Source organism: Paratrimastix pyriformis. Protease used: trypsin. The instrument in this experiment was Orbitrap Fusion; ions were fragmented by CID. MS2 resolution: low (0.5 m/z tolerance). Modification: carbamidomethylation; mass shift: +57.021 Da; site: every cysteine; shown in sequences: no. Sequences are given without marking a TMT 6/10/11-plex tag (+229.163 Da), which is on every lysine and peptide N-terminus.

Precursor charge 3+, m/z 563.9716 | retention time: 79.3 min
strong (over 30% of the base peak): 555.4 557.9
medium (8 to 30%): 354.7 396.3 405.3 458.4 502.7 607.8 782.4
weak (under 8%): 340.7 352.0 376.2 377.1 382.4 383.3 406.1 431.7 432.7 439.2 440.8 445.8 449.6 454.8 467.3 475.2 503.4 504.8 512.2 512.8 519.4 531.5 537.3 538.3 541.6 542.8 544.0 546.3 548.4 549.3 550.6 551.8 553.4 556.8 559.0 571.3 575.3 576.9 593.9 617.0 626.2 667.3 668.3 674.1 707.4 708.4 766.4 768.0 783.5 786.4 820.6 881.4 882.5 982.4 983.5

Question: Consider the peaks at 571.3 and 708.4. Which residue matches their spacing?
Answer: Between the peaks lies a gap of 137.1, matching histidine (H), for which the residue mass is 137.1.

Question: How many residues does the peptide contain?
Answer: It has 12 residues.

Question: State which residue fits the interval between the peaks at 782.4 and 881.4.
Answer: Here the gap is 99.0, a match for valine (V) with its residue mass of 99.1.

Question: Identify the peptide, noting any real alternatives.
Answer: VELHTVDEVTYR
Assignment confidence: 99%
Runners-up: none

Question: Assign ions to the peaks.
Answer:
354.7 b4²⁺
396.3 b5-H2O²⁺
405.3 b5²⁺
439.2 y3
458.4 b2
538.3 y4
557.9 p-H2O³⁺
571.3 b3
576.9 b8²⁺
607.8 y10-H2O²⁺
617.0 y10²⁺
667.3 y5
668.3 y5 iso1
708.4 b4
782.4 y6
783.5 y6 iso1
881.4 y7
882.5 y7 iso1
982.4 y8
983.5 y8 iso1

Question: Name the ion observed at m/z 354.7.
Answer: m/z 354.7 is identified as b4²⁺, representing the first 4 residues (VELH), charge 2+.

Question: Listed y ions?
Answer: y3, y4, y5, y6, y7, y8 and y10.